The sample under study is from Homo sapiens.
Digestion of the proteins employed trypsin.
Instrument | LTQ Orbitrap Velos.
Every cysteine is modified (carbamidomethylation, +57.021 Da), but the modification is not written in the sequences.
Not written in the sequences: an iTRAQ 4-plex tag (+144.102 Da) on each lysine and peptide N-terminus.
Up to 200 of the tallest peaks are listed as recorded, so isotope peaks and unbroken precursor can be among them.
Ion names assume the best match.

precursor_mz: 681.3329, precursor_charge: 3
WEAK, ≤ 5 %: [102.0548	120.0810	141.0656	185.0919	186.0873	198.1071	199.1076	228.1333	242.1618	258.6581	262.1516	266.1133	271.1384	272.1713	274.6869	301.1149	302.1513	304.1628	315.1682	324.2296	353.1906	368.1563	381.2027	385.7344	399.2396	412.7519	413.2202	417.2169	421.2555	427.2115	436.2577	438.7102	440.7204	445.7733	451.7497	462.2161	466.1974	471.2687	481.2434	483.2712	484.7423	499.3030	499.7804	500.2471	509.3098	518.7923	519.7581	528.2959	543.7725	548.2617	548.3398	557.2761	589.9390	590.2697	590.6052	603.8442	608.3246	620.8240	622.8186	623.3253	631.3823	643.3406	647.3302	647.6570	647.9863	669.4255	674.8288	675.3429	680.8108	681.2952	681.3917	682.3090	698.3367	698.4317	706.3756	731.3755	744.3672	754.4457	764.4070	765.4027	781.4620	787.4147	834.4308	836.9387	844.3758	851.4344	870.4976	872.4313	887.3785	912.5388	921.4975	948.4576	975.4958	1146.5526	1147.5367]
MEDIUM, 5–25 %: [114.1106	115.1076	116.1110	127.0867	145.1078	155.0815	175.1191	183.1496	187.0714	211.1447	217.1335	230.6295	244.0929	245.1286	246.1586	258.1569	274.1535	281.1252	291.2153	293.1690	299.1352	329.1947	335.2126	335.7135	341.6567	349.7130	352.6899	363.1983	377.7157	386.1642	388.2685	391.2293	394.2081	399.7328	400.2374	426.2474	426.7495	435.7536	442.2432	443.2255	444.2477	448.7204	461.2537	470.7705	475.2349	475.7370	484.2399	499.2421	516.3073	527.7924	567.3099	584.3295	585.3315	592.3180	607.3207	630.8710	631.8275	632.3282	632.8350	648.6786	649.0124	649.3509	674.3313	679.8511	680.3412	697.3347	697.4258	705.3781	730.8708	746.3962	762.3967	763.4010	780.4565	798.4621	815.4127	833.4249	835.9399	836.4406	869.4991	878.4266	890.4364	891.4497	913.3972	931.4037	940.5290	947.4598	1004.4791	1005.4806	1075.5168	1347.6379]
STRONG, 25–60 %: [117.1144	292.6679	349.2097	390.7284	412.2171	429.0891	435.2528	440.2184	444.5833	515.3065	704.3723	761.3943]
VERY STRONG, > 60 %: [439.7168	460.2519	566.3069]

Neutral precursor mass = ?
Subtract 1.00728 from the m/z and multiply the result by 3: 2040.977 Da.

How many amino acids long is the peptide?
Residue count: 18.

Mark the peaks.
immonium E at 102.0548; tag reporter at 114.1106; tag reporter at 115.1076; tag reporter at 116.1110; tag reporter at 117.1144; immonium F at 120.0810; internal GP-CO at 127.0867; intact tag at 145.1078; internal GP at 155.0815; y1 at 175.1191; internal AGG at 186.0873; internal GE at 187.0714; internal PT at 199.1076; internal PF-CO at 217.1335; y4^2 at 230.6295; internal GGE at 244.0929; internal PF at 245.1286; b3^2 at 258.1569; b3^2 M+1 at 258.6581; y2 at 262.1516; b4-H3PO4^2 at 292.6679; b4-H3PO4^2 M+1 at 293.1690; internal GGEG at 301.1149; internal GPF at 302.1513; y5^2 at 304.1628; b4^2 at 341.6567; b5-H3PO4^2 at 349.2097; b5-H3PO4^2 M+1 at 349.7130; y6^2 at 352.6899; y6^2 M+1 at 353.1906; y3 at 363.1983; y7^2 at 381.2027; b6-H3PO4^2 at 399.7328; b6-H3PO4^2 M+1 at 400.2374; b7-H3PO4^2 at 435.2528; b7-H3PO4^2 M+1 at 435.7536; b7-H3PO4^2 M+2 at 436.2577; b6-H2O^2 at 439.7168; b6-H2O^2 M+1 at 440.2184; b6-H2O^2 M+2 at 440.7204; y4-H2O at 442.2432; y4-NH3 at 443.2255; b6^2 at 448.7204; y4 at 460.2519; y4 M+1 at 461.2537; b8-H3PO4^2 at 470.7705; b8-H3PO4^2 M+1 at 471.2687; b7-H2O^2 at 475.2349; b7-H2O^2 M+1 at 475.7370; b7^2 at 484.2399; b7^2 M+1 at 484.7423; b3 at 515.3065; b3 M+1 at 516.3073; b8^2 at 519.7581; b10-H3PO4^2 at 527.7924; b10-H3PO4^2 M+1 at 528.2959; b4-H3PO4 at 584.3295; b4-H3PO4 M+1 at 585.3315; b11-H3PO4^2 at 592.3180; y5 at 607.3207; y5 M+1 at 608.3246; b12-H3PO4^2 at 620.8240; prec-H3PO4^3 at 648.6786; prec-H3PO4^3 M+1 at 649.0124; prec-H3PO4^3 M+2 at 649.3509; y6 at 704.3723; y6 M+1 at 705.3781; y6 M+2 at 706.3756; y7-NH3 at 744.3672; y7 at 761.3943; y7 M+1 at 762.3967; y7 M+2 at 763.4010; y7 M+3 at 764.4070; b6-H3PO4 at 798.4621; b7-H3PO4 at 869.4991; b7-H3PO4 M+1 at 870.4976; y8-H2O at 872.4313; b6-H2O at 878.4266; y8 at 890.4364; y8 M+1 at 891.4497; b8-H3PO4 at 940.5290; y9 at 947.4598; y9 M+1 at 948.4576; y10 at 1004.4791; y10 M+1 at 1005.4806; y11 at 1075.5168; y12 at 1146.5526; y12 M+1 at 1147.5367

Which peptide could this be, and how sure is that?
RVDS(ph)ITAAGGEGPFPTSR, probability 99%

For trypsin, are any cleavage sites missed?
1 missed, following R1.